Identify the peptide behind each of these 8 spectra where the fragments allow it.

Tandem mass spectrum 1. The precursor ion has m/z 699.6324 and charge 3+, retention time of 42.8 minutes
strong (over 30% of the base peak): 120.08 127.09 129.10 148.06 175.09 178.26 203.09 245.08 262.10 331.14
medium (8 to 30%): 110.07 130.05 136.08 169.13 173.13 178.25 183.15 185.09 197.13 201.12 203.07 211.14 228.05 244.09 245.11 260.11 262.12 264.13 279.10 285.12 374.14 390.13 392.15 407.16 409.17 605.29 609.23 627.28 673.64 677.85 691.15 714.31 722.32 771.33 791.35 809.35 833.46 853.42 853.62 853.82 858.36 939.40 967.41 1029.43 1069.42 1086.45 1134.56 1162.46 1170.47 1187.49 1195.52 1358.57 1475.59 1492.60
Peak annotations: nothing assigned
Putative peptide: none found
Precursor neutral mass: 2095.875 Da

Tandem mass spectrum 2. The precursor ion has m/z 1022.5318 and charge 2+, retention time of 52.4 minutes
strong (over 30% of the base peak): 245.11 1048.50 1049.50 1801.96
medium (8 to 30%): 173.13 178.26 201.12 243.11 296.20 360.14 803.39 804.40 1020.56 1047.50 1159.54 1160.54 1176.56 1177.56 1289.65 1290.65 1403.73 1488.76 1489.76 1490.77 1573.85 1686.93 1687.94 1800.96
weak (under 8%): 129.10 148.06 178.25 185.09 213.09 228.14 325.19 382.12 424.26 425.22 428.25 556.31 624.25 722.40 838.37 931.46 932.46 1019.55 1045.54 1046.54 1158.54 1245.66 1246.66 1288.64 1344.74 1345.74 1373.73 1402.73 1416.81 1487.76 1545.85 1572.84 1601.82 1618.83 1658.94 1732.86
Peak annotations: {"y2": 245.11, "y3": 360.14, "y9": 1047.50, "y13 2nd isotope": 1490.77, "y13 isotope": 1489.76, "b2": 201.12, "b3-H2O": 296.20, "y13": 1488.76, "a2": 173.13, "y5": 624.25, "b5": 556.31, "y11": 1288.64, "internal PLNV": 424.26, "y10-NH3": 1158.54, "y1": 148.06, "internal PLN": 325.19, "b4": 428.25}
Putative peptide: VTINQSLLQPLNVEIDPE and a sodium ion in place of a proton (+21.982 Da), position not fixed by the fragments
Match confidence: 0.90
Precursor neutral mass: 2043.049 Da

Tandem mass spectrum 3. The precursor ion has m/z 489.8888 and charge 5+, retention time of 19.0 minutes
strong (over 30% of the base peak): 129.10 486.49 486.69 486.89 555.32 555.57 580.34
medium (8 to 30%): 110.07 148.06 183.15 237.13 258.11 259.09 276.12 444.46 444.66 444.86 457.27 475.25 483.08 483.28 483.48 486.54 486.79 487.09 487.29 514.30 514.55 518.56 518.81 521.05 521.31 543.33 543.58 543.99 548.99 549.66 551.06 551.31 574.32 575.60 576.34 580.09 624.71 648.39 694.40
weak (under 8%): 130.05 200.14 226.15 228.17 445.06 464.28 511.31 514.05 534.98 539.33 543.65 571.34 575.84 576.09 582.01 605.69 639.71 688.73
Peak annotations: {"precursor-NH3^5 isotope": 486.69, "precursor-NH3^5 2nd isotope": 486.89, "precursor-NH3^5": 486.49, "y21^5 isotope": 444.66, "y20^3": 694.40, "precursor-NH3^5 3rd isotope": 487.09, "y1": 148.06, "y21^5": 444.46, "imm. H": 110.07, "b16^3": 549.66, "y21^5 2nd isotope": 444.86, "y2-H2O": 258.11, "y4": 475.25, "y5": 574.32, "y2-NH3": 259.09, "b18^3": 624.71, "y2": 276.12, "b17^3": 582.01, "b2": 228.17, "y1-H2O": 130.05, "y21^5 3rd isotope": 445.06}
Putative peptide: KVHGSLARAGKVRGQTPKVAKQE
Match confidence: 0.90
Modifications: none; Calculated monoisotopic mass: 2444.4088 Da; Precursor mass error: -0.5 ppm; Explained intensity: 32%; Precursor neutral mass: 2444.408 Da; Peptide ends: one end was not made by the enzyme

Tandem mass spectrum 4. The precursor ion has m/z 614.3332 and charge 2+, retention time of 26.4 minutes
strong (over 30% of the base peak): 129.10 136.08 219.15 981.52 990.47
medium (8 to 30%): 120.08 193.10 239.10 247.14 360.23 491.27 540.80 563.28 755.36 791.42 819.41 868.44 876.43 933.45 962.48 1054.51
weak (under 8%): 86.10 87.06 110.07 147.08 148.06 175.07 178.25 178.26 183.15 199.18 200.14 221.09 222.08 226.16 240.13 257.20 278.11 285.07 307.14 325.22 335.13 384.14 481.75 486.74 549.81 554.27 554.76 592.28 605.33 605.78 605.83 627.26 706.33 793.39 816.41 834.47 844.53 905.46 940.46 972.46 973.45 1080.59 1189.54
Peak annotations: {"y8": 981.52, "a2": 219.15, "y7": 868.44, "b2": 247.14, "y8^2": 491.27, "y6": 755.36, "imm. F": 120.08, "b9^2": 540.80, "b3": 360.23, "y3": 384.14, "imm. L/I": 86.10, "y1": 148.06, "y5": 627.26, "precursor-H2O^2 isotope": 605.83, "precursor-H2O^2": 605.33, "b7": 844.53, "y2": 285.07}
Putative peptide: FVLIKKDVDE, carrying a sodium ion in place of a proton (+21.982 Da) at an undetermined site
Match confidence: 0.90
Precursor neutral mass: 1226.652 Da

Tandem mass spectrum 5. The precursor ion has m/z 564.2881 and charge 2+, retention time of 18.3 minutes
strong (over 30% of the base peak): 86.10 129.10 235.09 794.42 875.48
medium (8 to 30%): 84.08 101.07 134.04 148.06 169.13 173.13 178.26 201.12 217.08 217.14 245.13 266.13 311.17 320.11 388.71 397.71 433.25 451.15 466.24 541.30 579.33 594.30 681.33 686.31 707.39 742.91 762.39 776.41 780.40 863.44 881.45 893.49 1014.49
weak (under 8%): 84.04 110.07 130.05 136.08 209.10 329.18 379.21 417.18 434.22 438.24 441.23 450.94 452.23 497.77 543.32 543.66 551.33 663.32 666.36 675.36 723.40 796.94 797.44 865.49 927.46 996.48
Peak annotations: {"y2": 235.09, "imm. L/I": 86.10, "b7": 794.42, "b8-H2O": 875.48, "y9": 1014.49, "b7-H2O": 776.41, "b2": 201.12, "b8": 893.49, "y2-H2O": 217.08, "b6": 707.39, "a2": 173.13, "y1": 134.04, "b5": 579.33, "y6": 686.31, "imm. Q": 101.07, "b7^2": 397.71, "internal HQ": 266.13, "internal SQIH": 466.24, "b3-H2O": 311.17, "b7-H2O^2": 388.71, "imm. H": 110.07, "b9^2": 497.77, "a8": 865.49, "a5": 551.33, "y8": 927.46, "y9-H2O": 996.48, "imm. Q-NH3": 84.04, "internal HQSV": 452.23, "internal QIH": 379.21, "b3": 329.18, "b8-H2O^2": 438.24}
Putative peptide: ISQIHQSVTD
Match confidence: 0.99
Modifications: none; Calculated monoisotopic mass: 1126.5619 Da; Precursor mass error: -0.2 ppm; Explained intensity: 61%; Precursor neutral mass: 1126.562 Da; Peptide ends: one end was not made by the enzyme

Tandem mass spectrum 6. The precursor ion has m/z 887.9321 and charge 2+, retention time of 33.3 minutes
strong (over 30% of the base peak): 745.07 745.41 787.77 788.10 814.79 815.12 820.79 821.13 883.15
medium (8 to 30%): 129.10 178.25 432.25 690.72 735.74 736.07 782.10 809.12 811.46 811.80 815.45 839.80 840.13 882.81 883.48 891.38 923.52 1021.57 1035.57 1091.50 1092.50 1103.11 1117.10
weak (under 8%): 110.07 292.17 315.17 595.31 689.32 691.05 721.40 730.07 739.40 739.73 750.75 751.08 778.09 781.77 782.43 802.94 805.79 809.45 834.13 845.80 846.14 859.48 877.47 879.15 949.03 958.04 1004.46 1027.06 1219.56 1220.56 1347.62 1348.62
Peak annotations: {"y8": 891.38, "y10 isotope": 1092.50, "y10": 1091.50, "y11 isotope": 1220.56, "b3": 315.17, "y11": 1219.56, "y6": 689.32, "y12 isotope": 1348.62, "y9": 1004.46, "y12": 1347.62}
Putative peptide: ISNLQQSISDAEQRGE
Match confidence: 0.80
Precursor neutral mass: 1773.850 Da

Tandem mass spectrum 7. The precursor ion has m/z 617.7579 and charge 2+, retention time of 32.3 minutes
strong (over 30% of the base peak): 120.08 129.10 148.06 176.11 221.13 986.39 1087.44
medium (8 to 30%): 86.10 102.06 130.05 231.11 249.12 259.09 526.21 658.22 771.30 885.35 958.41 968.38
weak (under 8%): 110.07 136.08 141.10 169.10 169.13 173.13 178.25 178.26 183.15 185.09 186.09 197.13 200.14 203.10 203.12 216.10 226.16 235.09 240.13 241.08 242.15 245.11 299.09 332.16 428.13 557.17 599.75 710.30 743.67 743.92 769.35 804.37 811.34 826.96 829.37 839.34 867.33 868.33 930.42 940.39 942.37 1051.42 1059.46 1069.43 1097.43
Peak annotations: {"y8": 986.39, "imm. F": 120.08, "a2": 221.13, "y1": 148.06, "y7": 885.35, "y5": 658.22, "b2": 249.12, "y6": 771.30, "imm. L/I": 86.10, "b8": 958.41, "y2-H2O": 259.09, "imm. E": 102.06, "b2-H2O": 231.11, "y8-H2O": 968.38, "y1-H2O": 130.05, "y4": 557.17, "a8": 930.42, "y3": 428.13, "internal TN": 216.10, "b3-H2O": 332.16, "internal TT": 203.10, "internal TT-H2O": 185.09, "y7-H2O": 867.33, "y7-NH3": 868.33}
Putative peptide: FTTNLTEEEE with a sodium ion in place of a proton (+21.982 Da) (unlocalised)
Match confidence: 0.90
Precursor neutral mass: 1233.501 Da

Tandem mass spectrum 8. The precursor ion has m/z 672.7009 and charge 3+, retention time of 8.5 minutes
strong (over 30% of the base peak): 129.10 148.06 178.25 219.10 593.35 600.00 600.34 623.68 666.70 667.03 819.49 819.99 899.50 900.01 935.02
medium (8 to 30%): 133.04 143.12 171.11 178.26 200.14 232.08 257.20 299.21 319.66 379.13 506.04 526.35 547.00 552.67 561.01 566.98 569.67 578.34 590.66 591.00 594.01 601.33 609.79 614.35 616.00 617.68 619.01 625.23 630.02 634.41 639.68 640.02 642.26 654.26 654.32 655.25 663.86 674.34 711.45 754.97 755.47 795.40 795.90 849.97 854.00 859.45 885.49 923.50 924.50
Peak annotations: {"precursor-H2O^3 isotope": 667.03, "b16^2 isotope": 819.99, "y2": 219.10, "b18^2": 935.02, "b17^2 isotope": 900.01, "y1": 148.06, "b16^2": 819.49, "precursor-H2O^3": 666.70, "b17^2": 899.50, "y15^2 isotope": 795.90, "y16^2": 859.45, "y15^2": 795.40, "b15^2 isotope": 755.47, "y17^3": 616.00, "y17^2": 923.50, "b15^2": 754.97, "a2": 143.12, "b14^2": 711.45, "b2": 171.11, "y3": 379.13, "imm. C(cam)": 133.04, "b12^2": 634.41, "y12^2": 609.79, "b3": 299.21}
Putative peptide: VAKKKDKVKKGGPGSEC(cam)AE
Match confidence: 0.99
Modifications: carbamidomethylation on C17; Calculated monoisotopic mass: 2015.0834 Da; Precursor mass error: -1.2 ppm; Explained intensity: 42%; Precursor neutral mass: 2015.081 Da; Peptide ends: one end was not made by the enzyme

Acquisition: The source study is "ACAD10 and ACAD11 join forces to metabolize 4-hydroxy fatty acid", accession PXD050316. The material is from Homo sapiens. Sample conditions: material: cell lysate affinity pull-down; extract: anti-HA pull-down. The proteins had been digested by Glu-C. Spectra were recorded on Orbitrap Fusion Lumos using HCD fragmentation.